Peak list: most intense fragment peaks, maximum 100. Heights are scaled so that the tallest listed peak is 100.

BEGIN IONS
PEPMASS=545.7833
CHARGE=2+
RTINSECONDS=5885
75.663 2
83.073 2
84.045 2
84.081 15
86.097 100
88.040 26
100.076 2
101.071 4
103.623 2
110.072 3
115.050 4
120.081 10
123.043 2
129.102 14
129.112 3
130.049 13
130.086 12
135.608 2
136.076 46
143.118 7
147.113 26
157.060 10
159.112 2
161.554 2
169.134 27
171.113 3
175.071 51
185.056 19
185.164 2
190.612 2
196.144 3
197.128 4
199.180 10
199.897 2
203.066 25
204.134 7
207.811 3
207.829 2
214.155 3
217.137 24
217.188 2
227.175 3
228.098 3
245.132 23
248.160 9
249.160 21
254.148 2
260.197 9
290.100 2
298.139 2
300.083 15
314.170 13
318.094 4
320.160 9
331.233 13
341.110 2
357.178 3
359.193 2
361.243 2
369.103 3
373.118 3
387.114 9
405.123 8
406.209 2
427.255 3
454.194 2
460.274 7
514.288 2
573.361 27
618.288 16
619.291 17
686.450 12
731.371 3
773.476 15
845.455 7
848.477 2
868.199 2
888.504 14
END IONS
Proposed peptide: DSDSILEAIK [99%]
Elemental formula: C46H79N11O19
Mass error: -3.0 ppm
Bonds covered: 8 of 9
Source protein: NADH dehydrogenase [ubiquinone] flavoprotein 2, mitochondrial (NDUFV2, B5G0Q5)
Species: Taeniopygia guttata
Observed mass: 1089.552 Da
Order not fixed by the main ion series: D1-S2
Explained peaks: 147.113 (y1) | 260.197 (y2) | 331.233 (y3) | 460.274 (y4) | 573.361 (y5) | 686.450 (y6) | 773.476 (y7) | 888.504 (y8) | 203.066 (b2) | 318.094 (b3) | 405.123 (b4) | 129.102 (y1-H2O) | 130.086 (y1-NH3) | 185.056 (b2-H2O) | 300.083 (b3-H2O) | 387.114 (b4-H2O) | 88.040 (a1) | 175.071 (a2) | 290.100 (a3) | 199.180 (int. IL-CO) | 227.175 (int. IL) | 314.170 (int. LEA) | 427.255 (int. ILEA) | 84.045 (E-H2O immonium) | 84.081 (K-NH3 immonium) | 86.097 (L/I immonium)

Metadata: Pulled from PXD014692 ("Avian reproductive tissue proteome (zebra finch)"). Organism(s): Taeniopygia guttata. Experimental condition: run type: fraction series; extract: RIPA buffer protein extract, SDS-PAGE in-gel tryptic digest. Digestion protease: trypsin. Data were collected with HCD fragmentation on Q Exactive.